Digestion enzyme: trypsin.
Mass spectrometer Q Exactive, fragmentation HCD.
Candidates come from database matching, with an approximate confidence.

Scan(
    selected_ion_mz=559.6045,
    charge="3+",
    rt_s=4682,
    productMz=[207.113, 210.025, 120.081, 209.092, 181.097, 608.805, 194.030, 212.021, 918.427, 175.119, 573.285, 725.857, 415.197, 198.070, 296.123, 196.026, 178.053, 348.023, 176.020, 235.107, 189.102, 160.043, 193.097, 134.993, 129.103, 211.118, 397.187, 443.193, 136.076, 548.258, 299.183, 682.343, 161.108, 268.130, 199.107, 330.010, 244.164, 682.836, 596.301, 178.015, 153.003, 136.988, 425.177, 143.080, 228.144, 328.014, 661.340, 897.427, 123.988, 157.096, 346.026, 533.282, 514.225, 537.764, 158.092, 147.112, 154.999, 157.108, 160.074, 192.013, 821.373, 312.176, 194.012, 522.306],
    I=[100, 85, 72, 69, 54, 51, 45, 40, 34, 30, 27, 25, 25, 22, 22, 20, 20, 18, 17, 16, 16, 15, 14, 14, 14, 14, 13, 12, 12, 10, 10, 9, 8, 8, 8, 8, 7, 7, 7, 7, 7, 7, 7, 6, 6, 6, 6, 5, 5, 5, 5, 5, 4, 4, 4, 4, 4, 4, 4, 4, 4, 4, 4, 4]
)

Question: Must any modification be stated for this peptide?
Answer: Yes (carbamidomethylation on C9 and carbamidomethylation on C12).

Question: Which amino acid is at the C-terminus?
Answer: It is arginine (R).

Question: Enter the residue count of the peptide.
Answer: Peptide length = 14 residues.

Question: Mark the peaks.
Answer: imm F at 120.081 | y1-H2O at 157.108 | y1-NH3 at 158.092 | y1 at 175.119 | a2 at 199.107 | b2-H2O at 209.092 | b3-H2O at 296.123 | int. AAR at 299.183 | b4-H2O at 443.193 | b5-H2O at 514.225 | y8 2+ at 537.764 | y4 at 548.258 | y9 2+ at 573.285 | y10 2+ at 608.805 | y5 at 661.340 | y11 2+ at 682.343 | y12 2+ at 725.857 | y6 at 821.373 | y7 at 918.427

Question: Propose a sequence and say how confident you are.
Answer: EPSFAARPC[Carbamidomethyl]LNC[Carbamidomethyl]VR
Confidence in the match: firm
Not ruled out: nothing close

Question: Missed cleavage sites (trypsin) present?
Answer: No missed cleavages.

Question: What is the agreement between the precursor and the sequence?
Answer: -0.4 ppm, based on a calculated m/z of 559.6047.

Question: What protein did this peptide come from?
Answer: Uncharacterized protein (LtaPh_3408100, A0A640KRK2, Leishmania tarentolae), residues 80 to 93.

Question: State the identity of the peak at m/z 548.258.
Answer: At m/z 548.258 the ion is y4, which denotes the last 4 residues (NCVR), charge 1+.